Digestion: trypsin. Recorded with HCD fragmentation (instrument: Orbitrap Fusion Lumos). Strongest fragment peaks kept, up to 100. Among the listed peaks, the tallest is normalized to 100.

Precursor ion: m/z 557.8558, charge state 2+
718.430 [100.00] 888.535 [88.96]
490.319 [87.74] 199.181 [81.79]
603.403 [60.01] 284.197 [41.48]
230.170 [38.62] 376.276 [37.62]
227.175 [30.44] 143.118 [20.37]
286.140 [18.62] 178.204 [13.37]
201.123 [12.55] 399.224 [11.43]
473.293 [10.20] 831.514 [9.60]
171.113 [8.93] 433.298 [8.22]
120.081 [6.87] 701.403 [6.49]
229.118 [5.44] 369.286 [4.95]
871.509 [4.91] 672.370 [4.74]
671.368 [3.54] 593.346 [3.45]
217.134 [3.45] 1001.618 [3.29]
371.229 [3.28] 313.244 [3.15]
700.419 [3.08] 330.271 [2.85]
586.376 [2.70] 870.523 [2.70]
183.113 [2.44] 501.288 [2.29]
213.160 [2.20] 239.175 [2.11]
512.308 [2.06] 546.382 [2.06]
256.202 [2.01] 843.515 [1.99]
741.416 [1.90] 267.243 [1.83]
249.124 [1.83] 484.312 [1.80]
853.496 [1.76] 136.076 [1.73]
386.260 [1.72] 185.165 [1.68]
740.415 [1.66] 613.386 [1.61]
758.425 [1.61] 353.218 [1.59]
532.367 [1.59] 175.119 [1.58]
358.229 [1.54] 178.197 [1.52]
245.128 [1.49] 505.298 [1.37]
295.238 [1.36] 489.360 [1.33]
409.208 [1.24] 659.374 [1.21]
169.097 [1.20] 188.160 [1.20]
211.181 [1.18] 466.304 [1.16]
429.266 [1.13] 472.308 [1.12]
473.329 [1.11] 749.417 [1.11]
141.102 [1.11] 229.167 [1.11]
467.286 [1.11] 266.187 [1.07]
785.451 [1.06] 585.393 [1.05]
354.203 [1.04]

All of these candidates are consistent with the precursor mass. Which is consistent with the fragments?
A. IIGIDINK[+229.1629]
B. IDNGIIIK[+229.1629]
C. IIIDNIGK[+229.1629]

A, that is, IIGIDINK[+229.1629]. Matched b and y ions by option: 10 for A, 4 for B and 6 for C.

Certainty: 0.99
Fragment assignments: 143.118 -> int IG-CO | 171.113 -> int IG | 199.181 -> a2 | 201.123 -> int ID-CO | 227.175 -> b2 | 229.118 -> int ID | 230.170 -> tag ion | 256.202 -> a3 | 266.187 -> b3-H2O | 284.197 -> b3 | 286.140 -> int GID | 376.276 -> y1 | 399.224 -> int IGID | 472.308 -> y2-H2O | 473.293 -> y2-NH3 | 484.312 -> a5 | 490.319 -> y2 | 512.308 -> b5 | 585.393 -> y3-H2O | 586.376 -> y3-NH3 | 603.403 -> y3 | 700.419 -> y4-H2O | 701.403 -> y4-NH3 | 718.430 -> y4 | 831.514 -> y5 | 870.523 -> y6-H2O | 871.509 -> y6-NH3 | 888.535 -> y6 | 1001.618 -> y7